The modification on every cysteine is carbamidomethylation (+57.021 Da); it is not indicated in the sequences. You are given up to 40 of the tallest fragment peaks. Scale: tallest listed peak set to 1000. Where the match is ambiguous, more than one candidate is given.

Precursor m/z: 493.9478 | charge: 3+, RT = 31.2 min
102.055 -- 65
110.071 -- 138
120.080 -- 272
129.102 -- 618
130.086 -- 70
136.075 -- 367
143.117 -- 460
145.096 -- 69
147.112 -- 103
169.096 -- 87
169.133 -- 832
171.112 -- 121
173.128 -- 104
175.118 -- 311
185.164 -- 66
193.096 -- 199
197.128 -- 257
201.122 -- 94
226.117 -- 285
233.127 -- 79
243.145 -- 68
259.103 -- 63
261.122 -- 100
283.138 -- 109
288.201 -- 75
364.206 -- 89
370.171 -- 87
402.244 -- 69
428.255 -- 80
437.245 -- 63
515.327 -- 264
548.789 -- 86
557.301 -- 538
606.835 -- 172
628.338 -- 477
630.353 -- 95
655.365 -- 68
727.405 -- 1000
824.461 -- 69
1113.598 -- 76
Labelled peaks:
  175.12 y1 +R
  402.24 y3 +IN
  515.33 y4 +L
  630.35 y5 +D
  727.41 y6 +P
  364.21 y6++
  428.26 y7++ +K
  1113.60 y10 +SGN
  557.30 y10++
  606.84 y11++ +V
  655.37 y12++ +P
  437.25 y12+++
  171.11 b2 +GL
  548.79 y10-NH3++
  143.12 a2
  169.13 internal PV-CO
  197.13 internal PV
  243.15 internal NK
  259.10 internal SGN
Peptide call: GLPVSGNKPDLINR
P(correct): 99%
Formula: C64H110N20O20
Calculated monoisotopic mass: 1478.8205 Da
Cleavages seen: 9 of 13
From protein: SAP domain-containing protein (PHATRDRAFT_48114, B7G614)
Residues: 22-35
Residues the ladder does not order: G1-L2, S5-N7, I12-N13

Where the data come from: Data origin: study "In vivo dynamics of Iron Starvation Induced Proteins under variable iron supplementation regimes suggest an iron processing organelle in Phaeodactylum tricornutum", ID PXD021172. The biological source of the sample is Phaeodactylum tricornutum. Sample conditions: material: cells. Protein cleavage by trypsin. MS used: Q Exactive Plus.